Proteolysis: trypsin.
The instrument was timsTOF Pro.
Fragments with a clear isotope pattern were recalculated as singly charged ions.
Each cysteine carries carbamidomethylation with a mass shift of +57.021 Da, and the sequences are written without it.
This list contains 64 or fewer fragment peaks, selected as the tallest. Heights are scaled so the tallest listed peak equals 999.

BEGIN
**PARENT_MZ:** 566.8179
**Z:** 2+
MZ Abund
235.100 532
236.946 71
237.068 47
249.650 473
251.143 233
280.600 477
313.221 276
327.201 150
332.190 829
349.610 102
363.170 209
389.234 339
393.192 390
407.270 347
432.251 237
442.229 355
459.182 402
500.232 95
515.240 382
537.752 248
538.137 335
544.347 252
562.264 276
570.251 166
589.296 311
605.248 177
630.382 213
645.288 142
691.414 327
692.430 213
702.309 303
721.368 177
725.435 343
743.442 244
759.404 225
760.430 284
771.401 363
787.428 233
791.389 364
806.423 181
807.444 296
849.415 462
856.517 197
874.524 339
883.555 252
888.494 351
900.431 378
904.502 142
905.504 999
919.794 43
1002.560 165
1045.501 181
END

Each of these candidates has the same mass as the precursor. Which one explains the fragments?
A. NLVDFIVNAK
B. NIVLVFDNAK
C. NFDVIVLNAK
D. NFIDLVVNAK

A, namely NLVDFIVNAK.

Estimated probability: 0.99
Annotated peaks:
y8	905.504
y3	332.190
b4	442.229
y6	691.414
b5	589.296
y5	544.347
b3	327.201